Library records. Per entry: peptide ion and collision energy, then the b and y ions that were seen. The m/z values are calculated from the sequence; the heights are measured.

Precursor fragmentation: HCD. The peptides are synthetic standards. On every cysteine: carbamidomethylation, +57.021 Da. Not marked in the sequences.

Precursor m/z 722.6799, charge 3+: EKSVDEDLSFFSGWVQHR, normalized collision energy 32
175.119,"25" "y1"
258.145,"8" "b2"
270.156,"2" "y4^2+"
312.178,"20" "y2"
345.177,"5" "b3"
363.196,"9" "y5^2+"
391.706,"11" "y6^2+"
435.222,"18" "y7^2+"
440.236,"29" "y3"
508.757,"12" "y8^2+"
539.305,"44" "y4"
559.272,"3" "b5"
582.291,"5" "y9^2+"
625.807,"4" "y10^2+"
725.384,"23" "y5"
782.406,"57" "y6"
803.342,"4" "b7"
804.384,"10" "y13^2+"
861.897,"14" "y14^2+"
869.438,"100" "y7"
911.431,"5" "y15^2+"
954.947,"21" "y16^2+"
1003.458,"11" "b9"
1016.506,"55" "y8"
1150.526,"12" "b10"
1163.574,"22" "y9"
1250.607,"26" "y10"

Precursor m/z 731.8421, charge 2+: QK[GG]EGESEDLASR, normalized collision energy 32
175.119,"8" "y1"
262.151,"10" "y2"
333.188,"19" "y3"
371.204,"6" "b2"
446.272,"32" "y4"
482.223,"5" "y9^2+"
500.246,"7" "b3"
561.299,"18" "y5"
667.813,"4" "y11^2+"
686.310,"3" "b5"
690.342,"16" "y6"
777.374,"59" "y7"
906.416,"15" "y8"
963.438,"89" "y9"
1092.480,"100" "y10"
1334.618,"3" "y11"

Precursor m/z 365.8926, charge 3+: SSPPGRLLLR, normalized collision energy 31
175.071,"10" "b2"
175.119,"17" "y1"
288.203,"3" "y2"
364.250,"5" "y6^2+"
401.287,"2" "y3"
412.777,"100" "y7^2+"
461.303,"64" "y8^2+"
504.819,"3" "y9^2+"
514.371,"4" "y4"
824.547,"2" "y7"